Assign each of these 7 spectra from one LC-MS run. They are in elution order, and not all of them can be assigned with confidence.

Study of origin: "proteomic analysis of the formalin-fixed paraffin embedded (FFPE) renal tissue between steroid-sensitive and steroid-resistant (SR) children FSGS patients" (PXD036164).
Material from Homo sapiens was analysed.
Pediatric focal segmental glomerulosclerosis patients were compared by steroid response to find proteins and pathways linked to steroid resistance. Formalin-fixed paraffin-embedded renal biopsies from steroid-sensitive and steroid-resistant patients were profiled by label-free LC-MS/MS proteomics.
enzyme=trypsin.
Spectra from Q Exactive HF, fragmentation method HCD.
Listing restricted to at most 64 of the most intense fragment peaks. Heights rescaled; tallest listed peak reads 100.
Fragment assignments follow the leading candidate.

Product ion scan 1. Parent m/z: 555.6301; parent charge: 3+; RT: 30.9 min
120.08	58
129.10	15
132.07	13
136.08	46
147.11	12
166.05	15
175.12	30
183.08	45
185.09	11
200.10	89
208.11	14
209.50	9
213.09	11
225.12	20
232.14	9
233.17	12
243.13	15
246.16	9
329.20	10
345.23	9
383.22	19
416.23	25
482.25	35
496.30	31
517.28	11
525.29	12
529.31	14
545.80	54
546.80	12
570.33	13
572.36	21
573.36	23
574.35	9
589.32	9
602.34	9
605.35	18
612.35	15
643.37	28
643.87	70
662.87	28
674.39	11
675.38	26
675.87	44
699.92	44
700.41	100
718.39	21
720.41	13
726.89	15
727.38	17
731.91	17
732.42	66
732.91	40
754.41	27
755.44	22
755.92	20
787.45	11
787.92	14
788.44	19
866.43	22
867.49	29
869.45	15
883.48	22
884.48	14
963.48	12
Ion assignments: immonium F 120.08; immonium Y 136.08; y1 175.12; a2 185.09; b2 213.09; y11^3 517.28; y7^2 525.29; y8^2 589.32; y9^2 662.87; y10-NH3^2 718.39; y10^2 726.89; b7-H2O 867.49
Potential peptides:
* DPQFQK[+28.0313]LQQWYR, unlikely

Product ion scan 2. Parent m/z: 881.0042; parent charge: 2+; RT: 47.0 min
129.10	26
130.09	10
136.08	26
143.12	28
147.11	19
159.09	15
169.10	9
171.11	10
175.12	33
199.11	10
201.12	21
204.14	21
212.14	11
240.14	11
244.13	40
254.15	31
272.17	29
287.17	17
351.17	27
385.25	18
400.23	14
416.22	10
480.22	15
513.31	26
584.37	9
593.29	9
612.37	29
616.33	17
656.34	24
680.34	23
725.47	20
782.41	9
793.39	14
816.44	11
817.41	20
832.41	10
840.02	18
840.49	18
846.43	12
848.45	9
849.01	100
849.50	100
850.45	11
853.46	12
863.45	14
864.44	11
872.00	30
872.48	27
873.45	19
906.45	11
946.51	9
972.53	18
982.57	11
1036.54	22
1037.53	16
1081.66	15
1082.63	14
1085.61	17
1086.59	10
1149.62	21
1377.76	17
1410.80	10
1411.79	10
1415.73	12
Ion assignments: y1-H2O 129.10; y1-NH3 130.09; y1 147.11; y2 204.14; b2-H2O 254.15; y3-CH4SO 287.17; y3 351.17; b3 385.25; y4-CH4SO 416.22; y4 480.22; b4 513.31; y5 593.29; b5 612.37; y12-NH3^2 616.33; y6 680.34; prec-H2O^2 872.00; prec-NH3^2 872.48; y10 1036.54; b10 1081.66; y11 1149.62; b13 1410.80
Potential peptides:
* EK[+14.0157]IQVLGSLVSLEM[+15.9949]GK, likely
* E[+14.0157]KIQVLGSLVSLEM[+15.9949]GK, unlikely

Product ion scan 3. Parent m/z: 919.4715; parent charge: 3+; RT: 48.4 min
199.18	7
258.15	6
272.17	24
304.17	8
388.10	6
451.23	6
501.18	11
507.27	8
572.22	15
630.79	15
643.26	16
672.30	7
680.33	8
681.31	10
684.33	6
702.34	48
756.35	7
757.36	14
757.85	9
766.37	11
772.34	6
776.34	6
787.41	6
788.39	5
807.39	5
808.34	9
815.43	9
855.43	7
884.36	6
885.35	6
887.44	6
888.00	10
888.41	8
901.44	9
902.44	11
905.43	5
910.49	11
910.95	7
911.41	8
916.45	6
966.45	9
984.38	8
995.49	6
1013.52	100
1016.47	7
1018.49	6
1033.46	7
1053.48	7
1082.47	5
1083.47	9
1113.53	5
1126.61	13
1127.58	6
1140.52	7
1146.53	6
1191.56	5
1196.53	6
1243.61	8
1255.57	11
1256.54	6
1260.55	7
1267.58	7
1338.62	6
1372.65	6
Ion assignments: no ion series assigned
Potential peptides: no peptide assigned

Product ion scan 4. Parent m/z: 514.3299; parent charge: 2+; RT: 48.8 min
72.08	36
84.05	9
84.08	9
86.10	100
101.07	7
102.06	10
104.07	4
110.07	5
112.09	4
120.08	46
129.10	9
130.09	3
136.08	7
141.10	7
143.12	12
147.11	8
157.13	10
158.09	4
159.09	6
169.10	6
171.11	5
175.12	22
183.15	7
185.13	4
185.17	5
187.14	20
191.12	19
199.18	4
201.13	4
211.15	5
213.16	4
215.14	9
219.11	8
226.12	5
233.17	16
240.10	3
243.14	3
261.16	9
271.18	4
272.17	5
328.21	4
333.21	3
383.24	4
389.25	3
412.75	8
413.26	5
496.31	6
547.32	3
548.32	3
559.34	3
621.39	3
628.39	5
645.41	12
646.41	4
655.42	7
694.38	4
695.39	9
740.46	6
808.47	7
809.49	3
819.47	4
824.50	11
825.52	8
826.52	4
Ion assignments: no ion series assigned
Potential peptides: unknown

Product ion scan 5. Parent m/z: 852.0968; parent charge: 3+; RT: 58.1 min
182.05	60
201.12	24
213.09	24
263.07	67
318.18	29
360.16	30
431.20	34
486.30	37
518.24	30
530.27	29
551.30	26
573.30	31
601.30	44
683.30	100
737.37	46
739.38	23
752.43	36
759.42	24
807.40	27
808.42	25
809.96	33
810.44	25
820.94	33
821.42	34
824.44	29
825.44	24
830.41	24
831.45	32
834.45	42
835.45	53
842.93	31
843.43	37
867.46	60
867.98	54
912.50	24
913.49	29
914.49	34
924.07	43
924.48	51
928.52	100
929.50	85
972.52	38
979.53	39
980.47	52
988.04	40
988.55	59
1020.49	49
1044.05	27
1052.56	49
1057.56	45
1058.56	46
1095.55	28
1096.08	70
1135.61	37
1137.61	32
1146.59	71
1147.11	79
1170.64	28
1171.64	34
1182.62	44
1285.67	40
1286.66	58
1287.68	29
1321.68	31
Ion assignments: b2 263.07; int. VFA 318.18; y12^2 752.43; y13^2 809.96; y14^2 867.46; y8 972.52; y16-NH3^2 979.53; y16^2 988.04; y16^2+i 988.55; y17-NH3^2 1044.05; y17^2 1052.56; y18^2 1096.08; y9 1135.61; y19-H2O^2 1137.61; y19^2 1146.59
Potential peptides:
* DM[+15.9949]TSEQLDDILK[+14.0157]YHTEIVFAR, unlikely

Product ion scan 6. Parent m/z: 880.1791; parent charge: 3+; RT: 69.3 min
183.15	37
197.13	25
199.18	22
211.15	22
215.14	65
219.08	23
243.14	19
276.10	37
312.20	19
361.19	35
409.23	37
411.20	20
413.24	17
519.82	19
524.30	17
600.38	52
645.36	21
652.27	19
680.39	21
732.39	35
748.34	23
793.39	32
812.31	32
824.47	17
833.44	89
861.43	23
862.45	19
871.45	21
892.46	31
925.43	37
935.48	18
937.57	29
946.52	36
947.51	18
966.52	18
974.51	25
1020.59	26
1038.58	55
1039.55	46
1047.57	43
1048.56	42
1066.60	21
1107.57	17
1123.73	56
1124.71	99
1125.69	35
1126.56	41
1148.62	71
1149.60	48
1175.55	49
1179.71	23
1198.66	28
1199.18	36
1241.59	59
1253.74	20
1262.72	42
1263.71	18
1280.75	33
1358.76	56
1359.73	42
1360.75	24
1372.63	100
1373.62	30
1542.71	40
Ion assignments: a2 215.14; b2 243.14; a3 312.20; int. TPIT 413.24; y5 645.36; b12-H2O^2 680.39; y6 732.39; y7 833.44; y8 946.52; y9 1047.57; y10 1148.62; b10 1179.71; b11-H2O 1262.72; b11-NH3 1263.71; b11 1280.75; y12 1358.76
Potential peptides:
* ELPSLE[+14.0157]QK[+14.0157]LLTPITTLTSEQIQK, unlikely

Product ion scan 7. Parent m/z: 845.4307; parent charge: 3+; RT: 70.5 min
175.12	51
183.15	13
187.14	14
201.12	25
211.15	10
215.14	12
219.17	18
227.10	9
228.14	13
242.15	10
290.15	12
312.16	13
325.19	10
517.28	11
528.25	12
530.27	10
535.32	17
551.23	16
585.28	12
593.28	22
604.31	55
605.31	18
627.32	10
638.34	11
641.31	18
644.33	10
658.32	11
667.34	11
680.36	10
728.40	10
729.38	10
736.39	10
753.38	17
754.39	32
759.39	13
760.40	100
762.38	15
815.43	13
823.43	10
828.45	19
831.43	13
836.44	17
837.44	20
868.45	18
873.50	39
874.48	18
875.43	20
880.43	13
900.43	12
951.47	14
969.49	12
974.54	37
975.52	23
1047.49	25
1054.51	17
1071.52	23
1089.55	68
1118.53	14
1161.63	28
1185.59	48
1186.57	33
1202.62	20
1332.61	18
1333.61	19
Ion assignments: y1 175.12; int. TI-CO 187.14; int. TI 215.14; b2 228.14; y2 290.15; y4 517.28; b10^2 593.28; y5 604.31; b5 641.31; b6-H2O 736.39; b6 754.39; y6 760.40; y7 873.50; b8-H2O 951.47; b8 969.49; y8 974.54; y9 1089.55; y10-NH3 1185.59; y10 1202.62; b11 1332.61; b11+i 1333.61
Potential peptides:
* LNEHFLNTTDFLDTIK[+27.9949]SNLDR, probable
Modifications: formylation on K16; Theoretical neutral mass: 2533.2449 Da; Mass error: +10.0 ppm; Cleavages seen: 14 of 20; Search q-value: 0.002